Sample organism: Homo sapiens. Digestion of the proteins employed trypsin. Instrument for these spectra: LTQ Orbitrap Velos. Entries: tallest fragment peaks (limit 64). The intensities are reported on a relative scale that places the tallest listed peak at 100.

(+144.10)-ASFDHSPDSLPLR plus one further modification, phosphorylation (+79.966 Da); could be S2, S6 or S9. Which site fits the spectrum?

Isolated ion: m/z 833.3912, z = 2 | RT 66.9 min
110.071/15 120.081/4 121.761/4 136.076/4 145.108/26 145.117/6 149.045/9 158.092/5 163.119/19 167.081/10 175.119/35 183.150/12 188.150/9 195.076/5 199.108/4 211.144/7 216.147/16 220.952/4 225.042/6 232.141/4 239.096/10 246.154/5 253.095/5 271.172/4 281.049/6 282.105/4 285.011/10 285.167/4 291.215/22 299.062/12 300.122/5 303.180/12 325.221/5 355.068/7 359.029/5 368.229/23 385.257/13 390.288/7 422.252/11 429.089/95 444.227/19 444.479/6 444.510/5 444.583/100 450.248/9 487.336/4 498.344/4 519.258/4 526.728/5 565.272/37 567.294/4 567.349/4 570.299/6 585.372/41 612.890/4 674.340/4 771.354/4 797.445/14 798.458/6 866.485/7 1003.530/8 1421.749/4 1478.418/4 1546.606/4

(+144.10)-ASFDHS(+79.97)PDSLPLR, with S6 as the site. A modification at S6 accounts for y5 at 585.372 and y7 at 797.445, whereas one at S9 does not. Modification at S6 explains b2 at 303.180, b3 at 450.248 and b4 at 565.272; modification at S2 does not.

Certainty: high, 99%
Identified fragments:
585.37,y5
565.27,b4
175.12,y1
145.11,intact tag
368.23,y3-NH3
216.15,b1
110.07,imm. H
797.45,y7
385.26,y3
303.18,b2
422.25,a3
188.15,a1
450.25,b3
1003.53,y9-H3PO4
798.46,y7 13C
300.12,int. PDS
158.09,y1-NH3
120.08,imm. F
498.34,y4
771.35,b6-H3PO4
285.17,b2-H2O
282.11,int. PDS-H2O